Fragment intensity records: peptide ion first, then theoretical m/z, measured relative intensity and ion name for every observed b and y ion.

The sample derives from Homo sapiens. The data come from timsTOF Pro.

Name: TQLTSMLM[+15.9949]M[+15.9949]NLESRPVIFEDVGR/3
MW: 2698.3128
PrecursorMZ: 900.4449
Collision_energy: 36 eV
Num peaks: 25
230.114 999 b2
331.209 558 y3
343.198 581 b3
444.245 337 b4
446.236 767 y4
531.277 616 b5
594.330 581 y10(2+)
637.846 662 y11(2+)
662.318 662 b6
702.367 534 y12(2+)
722.347 314 y6
758.910 662 y13(2+)
775.402 430 b7
815.931 581 y14(2+)
834.891 755 b14(2+)
835.431 430 y7
889.449 941 y15(2+)
932.952 523 b16(2+)
962.966 627 y16(2+)
1019.508 314 y17(2+)
1031.552 732 y9
1085.029 569 y18(2+)
1128.545 755 y19(2+)
1179.068 964 y20(2+)
1235.611 848 y21(2+)

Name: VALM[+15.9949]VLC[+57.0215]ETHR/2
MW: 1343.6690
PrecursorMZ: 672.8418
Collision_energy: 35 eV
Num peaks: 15
284.197 622 b3
312.178 369 y2
413.226 496 y3
431.232 324 b4
530.301 253 b5
542.268 578 y4
643.385 190 b6
702.299 600 y5
803.415 205 b7
815.383 999 y6
914.451 682 y7
932.458 145 b8
1061.487 164 y8
1174.571 157 y9
1245.608 37 y10

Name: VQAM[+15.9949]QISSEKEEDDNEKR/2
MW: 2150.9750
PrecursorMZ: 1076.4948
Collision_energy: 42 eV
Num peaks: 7
299.171 428 b3
546.299 680 y4
661.326 670 y5
687.349 329 b6
774.381 999 b7
861.413 746 b8
1465.640 384 y12

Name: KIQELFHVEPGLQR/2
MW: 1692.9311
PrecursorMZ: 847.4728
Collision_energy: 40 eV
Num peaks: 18
242.186 273 b2
303.178 346 y2
370.245 385 b3
499.287 246 b4
570.336 396 y5
612.372 301 b5
699.378 999 y6
759.440 307 b6
798.447 391 y7
896.499 346 b7
935.506 419 y8
995.567 262 b8
1082.574 184 y9
1124.610 195 b9
1195.658 368 y10
1278.684 307 b11
1324.701 240 y11
1519.827 212 b13

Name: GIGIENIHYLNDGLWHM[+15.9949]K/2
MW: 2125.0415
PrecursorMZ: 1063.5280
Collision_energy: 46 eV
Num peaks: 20
294.148 348 y2
431.207 674 y3
470.261 325 b5
584.304 409 b6
617.286 522 y4
697.388 242 b7
730.370 401 y5
787.392 999 y6
834.447 310 b8
902.419 447 y7
997.510 83 b9
1016.462 371 y8
1110.594 507 b10
1129.546 636 y9
1224.637 288 b11
1292.609 166 y10
1339.664 681 b12
1429.668 114 y11
1509.770 83 b14
1656.795 91 y13

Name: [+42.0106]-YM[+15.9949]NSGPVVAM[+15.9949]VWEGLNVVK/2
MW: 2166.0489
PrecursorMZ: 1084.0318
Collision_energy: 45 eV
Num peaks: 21
246.181 629 y2
345.250 490 y3
353.117 619 b2
459.293 779 y4
467.159 999 b3
554.192 809 b4
611.213 659 b5
629.398 370 y6
708.266 629 b6
758.441 849 y7
807.334 579 b7
906.403 240 b8
944.520 130 y8
977.440 110 b9
1043.588 629 y9
1124.475 100 b10
1190.624 829 y10
1223.543 230 b11
1261.661 519 y11
1360.729 110 y12
1556.850 110 y14

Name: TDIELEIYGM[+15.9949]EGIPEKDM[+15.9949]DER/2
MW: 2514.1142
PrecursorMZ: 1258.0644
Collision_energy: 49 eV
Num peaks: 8
304.162 793 y2
459.209 397 b4
701.335 720 b6
809.346 470 y6
814.419 999 b7
977.483 470 b8
1035.441 558 y8
1205.547 147 y10

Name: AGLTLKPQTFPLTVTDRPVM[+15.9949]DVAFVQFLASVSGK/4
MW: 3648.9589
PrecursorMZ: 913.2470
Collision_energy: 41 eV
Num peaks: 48
204.134 363 y2
242.150 445 b3
291.166 429 y3
343.198 55 b4
390.235 172 y4
455.771 215 b9(2+)
456.282 492 b5
468.761 191 y9(2+)
477.267 999 y5
518.295 207 y10(2+)
529.306 379 b10(2+)
548.304 460 y6
577.832 312 b11(2+)
584.377 47 b6
591.830 230 y11(2+)
627.348 297 y12(2+)
634.374 238 b12(2+)
661.388 652 y7
676.882 187 y13(2+)
684.898 347 b13(2+)
734.432 113 b14(2+)
784.956 140 b15(2+)
808.456 578 y8
809.488 113 b8
842.469 211 b16(2+)
910.536 445 b9
920.520 355 b17(2+)
936.515 351 y9
969.046 39 b18(2+)
984.025 113 y18(2+)
1035.583 137 y10
1041.538 176 y19(2+)
1057.604 219 b10
1092.062 269 y20(2+)
1092.098 183 b20(2+)
1141.596 328 y21(2+)
1149.612 195 b21(2+)
1182.652 113 y11
1192.120 199 y22(2+)
1199.146 222 b22(2+)
1234.665 379 b23(2+)
1248.662 261 y23(2+)
1297.188 156 y24(2+)
1308.199 133 b24(2+)
1357.733 211 b25(2+)
1421.762 265 b26(2+)
1467.784 164 y14
1495.296 234 b27(2+)

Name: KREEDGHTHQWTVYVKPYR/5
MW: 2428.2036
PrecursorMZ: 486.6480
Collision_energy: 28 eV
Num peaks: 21
285.203 125 b2
338.182 321 y2
426.702 237 b7(2+)
435.235 999 y3
462.769 156 y7(2+)
513.293 252 y8(2+)
543.289 200 b4
545.755 310 b9(2+)
563.330 272 y4
609.784 168 b10(2+)
658.315 75 b5
662.398 133 y5
702.824 139 b11(2+)
715.337 156 b6
753.348 258 b12(2+)
802.882 159 b13(2+)
825.462 133 y6
852.396 98 b7
1025.578 136 y8
1090.502 162 b9
1211.657 75 y9

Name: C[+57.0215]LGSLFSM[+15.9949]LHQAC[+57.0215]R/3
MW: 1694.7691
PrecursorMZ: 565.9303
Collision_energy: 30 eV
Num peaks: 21
274.122 285 b2
331.143 425 b3
335.150 308 y2
336.156 481 y5(2+)
406.187 570 y3
418.175 271 b4
466.215 373 y7(2+)
509.731 794 y8(2+)
531.260 196 b5
534.245 999 y4
583.266 215 y9(2+)
639.808 336 y10(2+)
671.304 948 y5
681.321 154 b12(2+)
683.324 318 y11(2+)
711.834 980 y12(2+)
768.377 476 y13(2+)
784.388 453 y6
931.424 98 y7
1018.456 215 y8
1165.524 355 y9

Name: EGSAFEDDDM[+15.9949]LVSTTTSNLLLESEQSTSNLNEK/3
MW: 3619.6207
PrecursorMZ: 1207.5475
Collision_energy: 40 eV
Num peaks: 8
276.155 825 y2
503.282 709 y4
617.325 406 y5
704.357 912 y6
736.278 507 b7
805.405 406 y7
1149.538 492 y10
1325.520 999 b12

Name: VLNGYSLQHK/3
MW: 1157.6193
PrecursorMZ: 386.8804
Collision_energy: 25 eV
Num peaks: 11
284.172 201 y2
327.203 353 b3
388.208 613 y6(2+)
412.230 798 y3
416.719 546 y7(2+)
525.314 613 y4
530.283 378 y9(2+)
612.346 999 y5
775.410 210 y6
832.431 688 y7
946.474 185 y8

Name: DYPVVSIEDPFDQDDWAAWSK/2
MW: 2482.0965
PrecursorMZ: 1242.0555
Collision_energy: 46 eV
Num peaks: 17
376.150 844 b3
420.224 725 y3
475.219 856 b4
491.261 428 y4
562.298 999 y5
574.287 785 b5
661.319 666 b6
748.378 749 y6
774.403 761 b7
903.446 678 b8
978.432 701 y8
1018.473 143 b9
1106.490 285 y9
1221.517 606 y10
1377.621 725 b12
1465.638 488 y12
1505.679 380 b13